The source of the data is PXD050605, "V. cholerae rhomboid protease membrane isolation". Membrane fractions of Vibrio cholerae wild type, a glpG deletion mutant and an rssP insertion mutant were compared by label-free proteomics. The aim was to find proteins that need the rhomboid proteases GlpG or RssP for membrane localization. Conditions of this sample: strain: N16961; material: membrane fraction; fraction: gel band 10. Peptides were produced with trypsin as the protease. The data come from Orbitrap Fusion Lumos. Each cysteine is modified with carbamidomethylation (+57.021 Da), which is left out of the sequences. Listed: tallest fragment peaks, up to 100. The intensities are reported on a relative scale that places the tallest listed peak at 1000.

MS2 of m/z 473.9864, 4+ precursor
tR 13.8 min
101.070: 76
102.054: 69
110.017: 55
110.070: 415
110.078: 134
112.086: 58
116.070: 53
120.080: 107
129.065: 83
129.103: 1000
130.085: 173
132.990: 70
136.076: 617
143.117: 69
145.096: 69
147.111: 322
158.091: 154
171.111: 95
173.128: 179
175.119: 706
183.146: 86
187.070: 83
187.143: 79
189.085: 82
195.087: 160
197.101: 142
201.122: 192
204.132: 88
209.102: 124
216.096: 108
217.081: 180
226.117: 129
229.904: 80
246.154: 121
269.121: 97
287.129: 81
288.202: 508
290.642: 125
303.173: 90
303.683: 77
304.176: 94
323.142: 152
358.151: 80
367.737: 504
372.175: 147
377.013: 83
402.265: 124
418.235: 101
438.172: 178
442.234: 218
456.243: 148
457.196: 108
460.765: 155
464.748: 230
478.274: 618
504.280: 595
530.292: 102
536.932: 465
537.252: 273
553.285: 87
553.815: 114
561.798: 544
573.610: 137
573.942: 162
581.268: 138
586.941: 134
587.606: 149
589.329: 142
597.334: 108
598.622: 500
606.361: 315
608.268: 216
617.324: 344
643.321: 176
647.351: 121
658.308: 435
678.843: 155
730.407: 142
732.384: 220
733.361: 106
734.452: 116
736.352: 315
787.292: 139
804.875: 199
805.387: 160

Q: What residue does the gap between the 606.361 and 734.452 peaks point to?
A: Measured gap 128.091 versus residue mass 128.095: a match to lysine (K).

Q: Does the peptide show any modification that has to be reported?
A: No, none to report.

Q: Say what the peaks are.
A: 175.12 (y1), 478.27 (y4), 606.36 (y5), 303.68 (y5^2+), 734.45 (y6), 367.74 (y6^2+), 460.77 (y8^2+), 504.28 (y9^2+), 561.80 (y10^2+), 643.32 (y11^2+), 678.84 (y12^2+), 736.35 (y13^2+), 804.88 (y14^2+), 536.93 (y14^3+), 598.62 (y16^3+), 537.25 (b5), 269.12 (b5^2+), 608.27 (b6), 573.61 (b16^3+), 158.09 (y1-NH3), 553.29 (y10-NH3^2+), 129.10 (a2), 187.07 (internal DA), 323.14 (internal GQH), 438.17 (internal GQHD), 101.07 (imm(Q)), 110.07 (imm(H)), 112.09 (imm(R-NH3)), 120.08 (imm(F)), 136.08 (imm(Y)), 573.94 (b16^3+ isotope)

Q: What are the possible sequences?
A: VGQHDAYDSADKKGFVR - near certain, 99%